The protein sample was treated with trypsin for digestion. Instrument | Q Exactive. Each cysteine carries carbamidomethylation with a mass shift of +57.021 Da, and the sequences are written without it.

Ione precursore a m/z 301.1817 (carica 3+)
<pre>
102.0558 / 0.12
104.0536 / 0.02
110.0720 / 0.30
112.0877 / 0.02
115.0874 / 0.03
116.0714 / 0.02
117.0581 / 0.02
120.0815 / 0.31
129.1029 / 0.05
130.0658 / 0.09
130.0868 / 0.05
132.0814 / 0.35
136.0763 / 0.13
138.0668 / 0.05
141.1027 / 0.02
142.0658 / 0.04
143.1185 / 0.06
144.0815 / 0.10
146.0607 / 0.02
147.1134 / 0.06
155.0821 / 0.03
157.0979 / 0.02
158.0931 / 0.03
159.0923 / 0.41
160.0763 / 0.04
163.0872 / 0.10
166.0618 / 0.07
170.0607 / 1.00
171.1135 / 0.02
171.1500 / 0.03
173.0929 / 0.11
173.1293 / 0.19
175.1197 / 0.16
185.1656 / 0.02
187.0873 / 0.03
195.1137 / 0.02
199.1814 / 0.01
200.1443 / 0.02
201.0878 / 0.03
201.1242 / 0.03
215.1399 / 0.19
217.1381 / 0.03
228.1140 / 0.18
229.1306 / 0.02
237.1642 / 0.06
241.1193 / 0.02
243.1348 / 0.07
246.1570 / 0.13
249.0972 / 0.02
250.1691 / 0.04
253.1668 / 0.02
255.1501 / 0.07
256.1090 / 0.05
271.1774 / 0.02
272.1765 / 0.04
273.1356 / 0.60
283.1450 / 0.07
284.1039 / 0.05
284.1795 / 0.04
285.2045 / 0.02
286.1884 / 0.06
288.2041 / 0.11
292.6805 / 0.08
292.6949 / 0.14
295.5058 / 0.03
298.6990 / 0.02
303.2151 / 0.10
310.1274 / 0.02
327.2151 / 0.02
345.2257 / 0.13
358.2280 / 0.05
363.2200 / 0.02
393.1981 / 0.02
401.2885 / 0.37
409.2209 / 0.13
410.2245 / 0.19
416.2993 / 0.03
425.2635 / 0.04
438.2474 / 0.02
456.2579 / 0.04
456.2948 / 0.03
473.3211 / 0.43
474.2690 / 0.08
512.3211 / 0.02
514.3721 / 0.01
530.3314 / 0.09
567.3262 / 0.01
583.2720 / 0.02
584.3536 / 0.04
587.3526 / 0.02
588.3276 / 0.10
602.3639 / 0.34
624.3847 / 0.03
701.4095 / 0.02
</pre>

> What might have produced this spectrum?
WLEGIRK (prob. 0.99)

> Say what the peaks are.
147.1134: y1
303.2151: y2
416.2993: y3
473.3211: y4
237.1642: y4 2+
602.3639: y5
358.2280: y6 2+
129.1029: y1-H2O
130.0868: y1-NH3
285.2045: y2-H2O
286.1884: y2-NH3
456.2948: y4-NH3
584.3536: y5-H2O
292.6805: y5-H2O 2+
272.1765: a2
295.5058: precursor-NH3 3+
327.2151: internal GIR
456.2579: internal EGIR
102.0558: Imm-E
112.0877: Imm-R-NH3
159.0923: Imm-W

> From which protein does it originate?
Cytochrome b-c1 complex subunit 7 (UQCRB, P00129), residues 13 to 19.

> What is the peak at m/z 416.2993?
The ion y3 gives the peak at m/z 416.2993; it corresponds to the last 3 residues (IRK), charge 1+.

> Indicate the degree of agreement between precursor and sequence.
Computed m/z 301.1800, giving +5.7 ppm error.

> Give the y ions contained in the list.
y1, y2, y3, y4, y5 and y6.